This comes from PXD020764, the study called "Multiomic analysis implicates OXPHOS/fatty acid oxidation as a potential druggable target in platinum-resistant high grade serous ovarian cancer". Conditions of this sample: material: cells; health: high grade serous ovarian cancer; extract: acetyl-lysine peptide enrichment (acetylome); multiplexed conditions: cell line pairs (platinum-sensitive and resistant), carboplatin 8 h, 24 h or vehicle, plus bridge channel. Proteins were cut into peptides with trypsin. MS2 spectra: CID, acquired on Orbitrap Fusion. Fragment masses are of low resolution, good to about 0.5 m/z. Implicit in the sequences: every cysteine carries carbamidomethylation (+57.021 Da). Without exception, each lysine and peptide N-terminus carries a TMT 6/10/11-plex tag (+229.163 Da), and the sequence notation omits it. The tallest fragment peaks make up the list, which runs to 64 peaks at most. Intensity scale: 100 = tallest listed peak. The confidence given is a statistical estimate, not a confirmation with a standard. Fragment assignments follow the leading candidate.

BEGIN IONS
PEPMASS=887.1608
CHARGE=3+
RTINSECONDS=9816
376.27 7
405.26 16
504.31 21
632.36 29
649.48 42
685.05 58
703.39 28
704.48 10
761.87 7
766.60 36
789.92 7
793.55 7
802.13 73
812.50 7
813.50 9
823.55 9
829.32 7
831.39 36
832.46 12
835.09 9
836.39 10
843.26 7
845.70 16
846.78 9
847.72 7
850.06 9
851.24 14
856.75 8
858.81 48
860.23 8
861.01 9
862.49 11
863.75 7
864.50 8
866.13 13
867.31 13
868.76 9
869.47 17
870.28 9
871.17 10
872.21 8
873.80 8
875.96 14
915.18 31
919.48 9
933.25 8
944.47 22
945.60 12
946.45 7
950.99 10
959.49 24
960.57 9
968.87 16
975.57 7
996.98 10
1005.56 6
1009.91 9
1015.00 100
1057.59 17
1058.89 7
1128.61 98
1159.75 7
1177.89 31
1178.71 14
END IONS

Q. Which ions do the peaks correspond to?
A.
mz,ion
405.26,y3
504.31,y4
632.36,y5
703.39,y6
831.39,y7
944.47,y8
1057.59,y9
1128.61,y10
851.24,y15^2
959.49,b6
649.48,b9^2
685.05,b10^2
766.60,b11^2
802.13,b12^2
858.81,b13^2
915.18,b14^2
1015.00,b16^2
1177.89,b19^2
1005.56,b16-18^2
704.48,y6 13C
832.46,y7 13C
945.60,y8 13C
960.57,b6 13C

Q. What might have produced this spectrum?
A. NM[Oxidation]LLQNPQLAYALLQAQVVMR
Chance of being right: 99%
Not ruled out: none

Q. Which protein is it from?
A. Cleavage stimulation factor subunit 2 (CSTF2, P33240), residues 160 to 180 (shared; other genes: 1).

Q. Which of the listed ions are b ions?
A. b6, b9, b10, b11, b12, b13, b14, b16 and b19.

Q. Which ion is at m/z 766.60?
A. The ion b11^2 gives the peak at m/z 766.60; it corresponds to the first 11 residues (NMLLQNPQLAY), charge 2+.

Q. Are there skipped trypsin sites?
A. No site was missed.